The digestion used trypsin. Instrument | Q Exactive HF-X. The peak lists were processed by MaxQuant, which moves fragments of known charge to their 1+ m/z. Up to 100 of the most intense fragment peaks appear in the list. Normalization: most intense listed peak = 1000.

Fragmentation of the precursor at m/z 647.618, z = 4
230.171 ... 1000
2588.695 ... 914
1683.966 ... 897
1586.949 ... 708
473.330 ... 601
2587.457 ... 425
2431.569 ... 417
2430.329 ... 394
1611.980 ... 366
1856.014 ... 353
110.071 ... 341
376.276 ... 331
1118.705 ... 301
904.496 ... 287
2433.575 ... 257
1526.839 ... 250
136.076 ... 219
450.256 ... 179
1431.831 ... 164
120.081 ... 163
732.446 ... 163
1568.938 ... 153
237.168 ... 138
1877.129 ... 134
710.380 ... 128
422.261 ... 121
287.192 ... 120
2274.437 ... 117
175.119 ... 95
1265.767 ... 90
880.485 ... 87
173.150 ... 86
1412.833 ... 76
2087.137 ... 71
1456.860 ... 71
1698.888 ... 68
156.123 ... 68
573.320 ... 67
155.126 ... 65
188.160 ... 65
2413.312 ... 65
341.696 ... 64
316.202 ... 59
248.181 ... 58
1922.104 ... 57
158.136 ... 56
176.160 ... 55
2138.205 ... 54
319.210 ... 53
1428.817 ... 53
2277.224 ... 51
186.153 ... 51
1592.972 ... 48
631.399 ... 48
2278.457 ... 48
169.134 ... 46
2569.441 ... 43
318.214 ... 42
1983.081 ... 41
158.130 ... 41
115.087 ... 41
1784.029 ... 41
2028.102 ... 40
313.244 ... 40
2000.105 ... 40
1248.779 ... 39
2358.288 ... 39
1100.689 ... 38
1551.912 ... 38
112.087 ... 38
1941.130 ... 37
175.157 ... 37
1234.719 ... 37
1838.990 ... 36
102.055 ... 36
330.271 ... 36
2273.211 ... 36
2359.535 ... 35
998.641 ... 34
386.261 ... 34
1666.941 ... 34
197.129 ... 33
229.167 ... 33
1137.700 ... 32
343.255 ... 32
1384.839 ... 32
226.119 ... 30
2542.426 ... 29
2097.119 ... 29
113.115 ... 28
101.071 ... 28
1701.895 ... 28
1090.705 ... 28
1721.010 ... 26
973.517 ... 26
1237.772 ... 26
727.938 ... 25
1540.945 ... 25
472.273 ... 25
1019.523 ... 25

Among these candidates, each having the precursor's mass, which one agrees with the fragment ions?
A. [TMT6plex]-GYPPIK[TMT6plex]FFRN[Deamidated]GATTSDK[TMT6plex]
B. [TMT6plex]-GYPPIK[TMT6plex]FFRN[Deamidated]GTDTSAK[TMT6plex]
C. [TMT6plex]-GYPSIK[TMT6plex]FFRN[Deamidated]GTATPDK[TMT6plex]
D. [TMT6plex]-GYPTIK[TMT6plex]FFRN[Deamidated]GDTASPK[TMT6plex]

(D)

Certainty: firm
Annotated peaks: 376.276 -> y1 | 473.330 -> y2 | 237.168 -> y2++ | 631.399 -> y4 | 316.202 -> y4++ | 732.446 -> y5 | 904.496 -> y7 | 1019.523 -> y8 | 2138.205 -> y15 | 287.192 -> b1 | 450.256 -> b2 | 1118.705 -> b6 | 1265.767 -> b7 | 1412.833 -> b8 | 1568.938 -> b9 | 1683.966 -> b10 | 1856.014 -> b12 | 2028.102 -> b14 | 1922.104 -> y13-H2O | 1100.689 -> b6-H2O | 1551.912 -> b9-NH3 | 1666.941 -> b10-NH3 | 1838.990 -> b12-NH3 | 2097.119 -> b15-H2O | 422.261 -> a2 | 1090.705 -> a6 | 1237.772 -> a7 | 1384.839 -> a8 | 1540.945 -> a9 | 2000.105 -> a14 | 2587.457 -> prec | 112.087 -> R-NH3 immonium | 120.081 -> F immonium | 136.076 -> Y immonium | 230.171 -> intact tag